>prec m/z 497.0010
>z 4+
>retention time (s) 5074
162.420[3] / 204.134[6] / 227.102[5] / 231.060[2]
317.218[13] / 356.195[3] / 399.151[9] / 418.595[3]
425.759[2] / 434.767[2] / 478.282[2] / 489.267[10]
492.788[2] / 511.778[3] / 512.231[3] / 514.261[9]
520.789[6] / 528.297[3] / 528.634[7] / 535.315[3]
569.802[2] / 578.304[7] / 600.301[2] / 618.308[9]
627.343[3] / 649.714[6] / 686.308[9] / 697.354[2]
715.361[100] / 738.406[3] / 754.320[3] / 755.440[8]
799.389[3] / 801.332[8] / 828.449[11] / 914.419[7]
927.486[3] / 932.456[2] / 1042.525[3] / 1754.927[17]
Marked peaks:
* 204.134 = y2 +GK
* 317.218 = y3 +L
* 489.267 = y5 +GD
* 618.308 = y6 +E
* 715.361 = y7 +P
* 828.449 = y8 +L
* 535.315 = y10++ +LK
* 528.297 = y14+++
* 1754.927 = y16 +GD
* 231.060 = b2 +DN[+0.9840]
* 801.332 = b7
* 600.301 = y6-H2O
* 697.354 = y7-H2O
* 227.102 = internal PE
* 399.151 = internal PEGD
* 512.231 = internal PEGDL
* 514.261 = internal DLRE
Top hit: DN[+0.9840]GDLREDLKLPEGDLGK
How sure: 95%
Mods: deamidation on N2; Formula: C83H137N23O33; Matched intensity: 69%; Bonds covered: 10 of 17; Stretches of unproven order: D1-N2, G3-D4, L5-E7, L9-K10, G14-D15, G17-K18

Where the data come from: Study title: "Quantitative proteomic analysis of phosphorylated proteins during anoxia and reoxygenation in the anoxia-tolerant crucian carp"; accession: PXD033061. The biological material was derived from Carassius carassius. Recorded for this sample: material: brain; extract: phosphopeptides (TiO2 enrichment). Proteolytic enzyme: trypsin. The peptides were measured on Q Exactive.